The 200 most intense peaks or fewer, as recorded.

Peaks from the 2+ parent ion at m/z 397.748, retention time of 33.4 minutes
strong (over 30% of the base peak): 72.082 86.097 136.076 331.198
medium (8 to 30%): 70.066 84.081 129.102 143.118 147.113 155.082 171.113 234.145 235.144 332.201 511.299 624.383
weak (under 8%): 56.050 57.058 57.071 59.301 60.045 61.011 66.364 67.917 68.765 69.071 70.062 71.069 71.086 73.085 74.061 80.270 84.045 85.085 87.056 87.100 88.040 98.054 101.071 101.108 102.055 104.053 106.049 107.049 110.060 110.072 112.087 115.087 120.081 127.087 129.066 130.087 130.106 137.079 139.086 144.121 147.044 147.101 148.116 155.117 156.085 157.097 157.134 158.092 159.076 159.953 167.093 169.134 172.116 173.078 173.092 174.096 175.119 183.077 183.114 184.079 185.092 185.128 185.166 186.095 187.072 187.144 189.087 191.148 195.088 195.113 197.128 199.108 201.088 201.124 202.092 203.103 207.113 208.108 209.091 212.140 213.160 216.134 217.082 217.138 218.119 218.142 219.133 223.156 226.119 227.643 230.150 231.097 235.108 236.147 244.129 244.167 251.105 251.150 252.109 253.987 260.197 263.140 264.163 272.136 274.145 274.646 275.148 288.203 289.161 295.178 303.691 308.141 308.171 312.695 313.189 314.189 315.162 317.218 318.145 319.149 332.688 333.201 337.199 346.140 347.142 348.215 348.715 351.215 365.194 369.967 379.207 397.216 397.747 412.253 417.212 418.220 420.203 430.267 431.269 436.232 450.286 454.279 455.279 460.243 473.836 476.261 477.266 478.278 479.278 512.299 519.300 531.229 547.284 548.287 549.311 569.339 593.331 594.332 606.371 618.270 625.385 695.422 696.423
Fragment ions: [(147.113, "y1"), (260.197, "y2"), (317.218, "y3"), (454.279, "y4"), (227.643, "y4++"), (511.299, "y5"), (624.383, "y6"), (312.695, "y6++"), (695.422, "y7"), (348.215, "y7++"), (171.113, "b2"), (478.278, "b5"), (129.102, "y1-H2O"), (130.087, "y1-NH3"), (143.118, "a2"), (450.286, "a5"), (397.747, "prec++"), (157.134, "AL-CO internal"), (167.093, "GH-CO internal"), (185.128, "AL internal"), (195.088, "GH internal"), (252.109, "GHG internal"), (308.171, "LGH internal"), (365.194, "LGHG internal"), (379.207, "ALGH internal"), (72.082, "V immonium"), (84.081, "K-NH3 immonium"), (86.097, "L/I immonium"), (101.108, "K immonium"), (110.072, "H immonium"), (73.085, "V immonium 13C"), (85.085, "K-NH3 immonium 13C"), (87.100, "L/I immonium 13C"), (130.106, "y1-H2O 13C"), (144.121, "a2 13C"), (148.116, "y1 13C"), (172.116, "b2 13C"), (348.715, "y7++ 13C"), (455.279, "y4 13C"), (479.278, "b5 13C"), (512.299, "y5 13C"), (625.385, "y6 13C"), (696.423, "y7 13C")]
Putative IDs:
* VALGHGLK | very high, 99%
PTMs: none; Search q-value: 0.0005; Observed mass: 793.481 Da

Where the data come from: Organisms in this study: Homo sapiens and Mus musculus. Protease used: trypsin. These spectra were measured on Q Exactive.